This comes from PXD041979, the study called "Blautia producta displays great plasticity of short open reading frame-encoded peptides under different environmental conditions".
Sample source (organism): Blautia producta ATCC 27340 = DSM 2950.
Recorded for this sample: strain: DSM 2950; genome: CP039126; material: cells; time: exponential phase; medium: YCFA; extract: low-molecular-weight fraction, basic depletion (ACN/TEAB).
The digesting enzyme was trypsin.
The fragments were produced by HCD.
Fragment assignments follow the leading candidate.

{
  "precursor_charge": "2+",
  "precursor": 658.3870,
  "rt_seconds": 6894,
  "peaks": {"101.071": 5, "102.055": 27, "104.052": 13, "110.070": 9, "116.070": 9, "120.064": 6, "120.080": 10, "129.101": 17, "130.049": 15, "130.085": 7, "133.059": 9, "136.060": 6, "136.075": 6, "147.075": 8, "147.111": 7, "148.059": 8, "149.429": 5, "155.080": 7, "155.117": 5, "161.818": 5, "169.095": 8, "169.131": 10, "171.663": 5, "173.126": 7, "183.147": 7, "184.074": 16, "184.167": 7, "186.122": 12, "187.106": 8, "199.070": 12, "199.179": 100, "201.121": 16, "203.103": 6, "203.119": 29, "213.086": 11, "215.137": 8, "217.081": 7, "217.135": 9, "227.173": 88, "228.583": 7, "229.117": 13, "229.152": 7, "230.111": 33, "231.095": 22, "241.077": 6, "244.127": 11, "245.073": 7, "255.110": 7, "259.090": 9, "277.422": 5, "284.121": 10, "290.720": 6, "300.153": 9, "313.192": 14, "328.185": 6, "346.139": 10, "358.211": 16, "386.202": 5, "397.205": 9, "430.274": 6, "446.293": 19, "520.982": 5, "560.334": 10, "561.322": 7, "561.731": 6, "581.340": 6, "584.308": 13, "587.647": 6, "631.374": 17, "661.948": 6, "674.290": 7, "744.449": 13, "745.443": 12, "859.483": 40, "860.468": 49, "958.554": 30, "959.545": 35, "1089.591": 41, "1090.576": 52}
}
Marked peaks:
  199.179 a2
  227.173 b2
  1089.591 y10
  859.483 y8
  958.554 y9
  446.293 y4
  129.101 y1-H2O
  631.374 y6
  358.211 b3
  104.052 imm M
  744.449 y7
  346.139 internal MVD
  560.334 y5
  300.153 internal DLA
  229.152 y2-NH3
  130.085 y1-NH3
  147.111 y1
  328.185 internal VDL
  386.202 internal LANS
Possible sequences:
1) ILMVDLANSLVK, 0.99
PTMs: none
Chemical formula: C59H106N14O17S
Error: +1.0 ppm
Share of listed intensity explained: 40%
Backbone bonds with an ion: 8 of 11
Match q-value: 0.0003
Protein: CooT family nickel-binding protein (GXM18_01105, A0ABX6J5T5)
Location: 45-56
Protein's organism: Blautia producta
Observed mass: 1314.759 Da
Residues the ladder does not order: S9-V11